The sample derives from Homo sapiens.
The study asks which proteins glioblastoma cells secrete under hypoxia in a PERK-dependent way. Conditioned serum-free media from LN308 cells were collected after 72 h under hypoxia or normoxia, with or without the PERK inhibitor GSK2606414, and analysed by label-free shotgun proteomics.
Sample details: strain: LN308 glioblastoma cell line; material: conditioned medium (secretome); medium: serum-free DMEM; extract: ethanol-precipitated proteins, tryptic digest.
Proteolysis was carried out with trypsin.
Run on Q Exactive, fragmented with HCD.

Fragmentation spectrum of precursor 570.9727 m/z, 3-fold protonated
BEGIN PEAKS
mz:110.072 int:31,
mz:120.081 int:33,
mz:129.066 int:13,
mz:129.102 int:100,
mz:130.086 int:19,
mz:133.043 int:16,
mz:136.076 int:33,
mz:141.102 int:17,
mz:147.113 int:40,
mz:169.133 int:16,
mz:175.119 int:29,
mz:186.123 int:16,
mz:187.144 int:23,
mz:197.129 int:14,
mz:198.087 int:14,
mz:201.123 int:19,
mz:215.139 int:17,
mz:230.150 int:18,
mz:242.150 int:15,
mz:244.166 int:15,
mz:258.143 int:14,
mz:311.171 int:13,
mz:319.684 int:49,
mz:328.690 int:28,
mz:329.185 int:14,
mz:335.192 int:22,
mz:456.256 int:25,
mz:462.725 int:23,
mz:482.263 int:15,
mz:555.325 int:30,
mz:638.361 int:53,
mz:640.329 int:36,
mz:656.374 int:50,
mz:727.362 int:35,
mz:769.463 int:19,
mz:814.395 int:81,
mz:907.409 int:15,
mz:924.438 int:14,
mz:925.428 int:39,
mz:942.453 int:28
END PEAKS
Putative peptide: [Carbamidomethyl]-KAAQVTIQSSGTFSTK
Confidence: 0.80
Not ruled out: K[Carbamidomethyl]AAQVTIQSSGTFSTK (0.10)
From protein: Alpha-2-macroglobulin (A2M, Q7SIH1)
Protein's organism: Bos taurus
Precursor neutral mass: 1709.896 Da
Labelled peaks, assuming the first:
| m/z | ion |
|---|---|
| 120.081 | b2-H2O++ |
| 129.102 | y1-H2O |
| 130.086 | y1-NH3 |
| 147.113 | y1 |
| 186.123 | b1 |
| 187.144 | internal-TI-CO |
| 197.129 | internal-TI-H2O |
| 201.123 | internal-VT |
| 215.139 | internal-TI |
| 230.150 | y2-H2O |
| 242.150 | internal-IQ |
| 311.171 | b3-NH3 |
| 319.684 | b6-H2O++ |
| 328.690 | b6++ |
| 335.192 | y3 |
| 456.256 | b4 |
| 462.725 | y9-H2O++ |
| 482.263 | y4 |
| 555.325 | b5 |
| 638.361 | b6-H2O |
| 640.329 | y6 |
| 656.374 | b6 |
| 727.362 | y7 |
| 769.463 | b7 |
| 814.395 | y8 |
| 924.438 | y9-H2O |
| 925.428 | y9-NH3 |
| 942.453 | y9 |